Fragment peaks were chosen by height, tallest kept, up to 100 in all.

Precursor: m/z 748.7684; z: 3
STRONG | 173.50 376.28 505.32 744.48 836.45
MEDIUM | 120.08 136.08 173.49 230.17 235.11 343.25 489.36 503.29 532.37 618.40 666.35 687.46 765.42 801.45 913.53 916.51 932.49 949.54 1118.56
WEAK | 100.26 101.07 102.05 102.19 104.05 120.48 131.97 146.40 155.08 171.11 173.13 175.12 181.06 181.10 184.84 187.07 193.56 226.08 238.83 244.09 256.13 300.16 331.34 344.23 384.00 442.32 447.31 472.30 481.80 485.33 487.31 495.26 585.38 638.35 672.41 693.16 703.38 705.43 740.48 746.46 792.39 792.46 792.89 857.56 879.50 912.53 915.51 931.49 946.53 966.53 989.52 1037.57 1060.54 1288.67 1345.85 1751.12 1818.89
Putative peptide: (tmt)-EIISEMGELGVLGPTIK(tmt)
How sure: very high
Formula: C95[13C]8H176N20[15N]2O30S
Theoretical neutral mass: 2243.2853 Da
Bonds covered: 13 of 16
Observed mass: 2243.283 Da
Residues whose order the peaks leave open: E1-I2, L9-G10, P14-T15
Labelled peaks: 102.05 -> Imm-E; 104.05 -> Imm-M; 230.17 -> whole tag; 256.13 -> int(GPT); 300.16 -> int(GEL); 344.23 -> y4²⁺; 376.28 -> y1; 472.30 -> b2; 489.36 -> y2; 585.38 -> b3; 672.41 -> b4; 687.46 -> y4; 744.48 -> y5; 801.45 -> b5; 857.56 -> y6; 932.49 -> b6; 989.52 -> b7; 1118.56 -> b8; 1288.67 -> b10

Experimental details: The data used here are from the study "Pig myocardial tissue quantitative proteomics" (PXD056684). Sample from Sus scrofa domesticus. Sample conditions: strain: Large White; material: myocardial tissue. The protein sample was treated with trypsin for digestion. Acquisition: HCD on Orbitrap Fusion.